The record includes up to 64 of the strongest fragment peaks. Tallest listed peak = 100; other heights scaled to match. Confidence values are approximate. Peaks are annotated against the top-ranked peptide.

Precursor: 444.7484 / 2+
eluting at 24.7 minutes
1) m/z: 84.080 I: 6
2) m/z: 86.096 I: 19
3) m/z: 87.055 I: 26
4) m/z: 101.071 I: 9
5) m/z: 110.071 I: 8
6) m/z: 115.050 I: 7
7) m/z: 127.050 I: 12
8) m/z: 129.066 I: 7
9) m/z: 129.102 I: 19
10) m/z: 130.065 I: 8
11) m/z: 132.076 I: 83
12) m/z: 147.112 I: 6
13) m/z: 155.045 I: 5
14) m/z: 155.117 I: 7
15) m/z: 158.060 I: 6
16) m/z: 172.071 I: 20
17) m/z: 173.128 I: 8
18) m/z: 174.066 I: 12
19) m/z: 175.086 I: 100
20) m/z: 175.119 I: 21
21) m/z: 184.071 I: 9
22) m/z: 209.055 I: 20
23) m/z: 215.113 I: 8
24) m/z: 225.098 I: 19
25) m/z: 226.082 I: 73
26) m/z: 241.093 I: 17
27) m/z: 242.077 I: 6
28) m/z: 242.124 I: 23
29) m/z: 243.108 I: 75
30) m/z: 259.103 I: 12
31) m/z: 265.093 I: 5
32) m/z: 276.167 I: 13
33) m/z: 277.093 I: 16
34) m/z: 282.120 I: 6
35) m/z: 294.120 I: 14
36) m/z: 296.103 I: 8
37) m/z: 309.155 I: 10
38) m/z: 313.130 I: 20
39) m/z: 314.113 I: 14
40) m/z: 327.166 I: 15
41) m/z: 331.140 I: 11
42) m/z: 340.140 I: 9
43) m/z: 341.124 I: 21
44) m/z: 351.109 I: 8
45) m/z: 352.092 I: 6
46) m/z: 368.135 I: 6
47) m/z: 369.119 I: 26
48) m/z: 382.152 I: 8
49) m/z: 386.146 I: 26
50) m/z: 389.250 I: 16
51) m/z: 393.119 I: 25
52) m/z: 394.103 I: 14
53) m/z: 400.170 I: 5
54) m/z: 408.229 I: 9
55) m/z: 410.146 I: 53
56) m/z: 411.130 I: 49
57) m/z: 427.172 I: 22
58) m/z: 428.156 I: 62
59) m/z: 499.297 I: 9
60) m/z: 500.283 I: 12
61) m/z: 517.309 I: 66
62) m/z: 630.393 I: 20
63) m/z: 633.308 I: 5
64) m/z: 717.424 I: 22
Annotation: 175.12 y1; 276.17 y2; 389.25 y3; 517.31 y4; 630.39 y5; 717.42 y6; 172.07 b2; 259.10 b3; 499.30 y4-18; 500.28 y4-17; 155.05 b2-17; 241.09 b3-18; 242.08 b3-17; 86.10 imm(L/I); 87.06 imm(N); 101.07 imm(Q)
Best match: GNSIQITR
Confidence: near certain, 99%
Modified residues: none
Elemental formula: C36H65N13O13
Explained intensity: 23%
Bonds covered: 6 of 7
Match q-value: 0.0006
From protein: Uncharacterized protein (CTM62_01255, A0A2D3L4I8)
Location: 208-215
Observed mass: 887.482 Da
Stretches of unproven order: G1-N2

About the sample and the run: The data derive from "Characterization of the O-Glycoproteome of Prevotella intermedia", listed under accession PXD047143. Source species: Prevotella intermedia ATCC 25611 = DSM 20706. Experimental condition: strain: ATCC 25611. Proteins were digested with trypsin. Acquisition instrument: Orbitrap Fusion Lumos.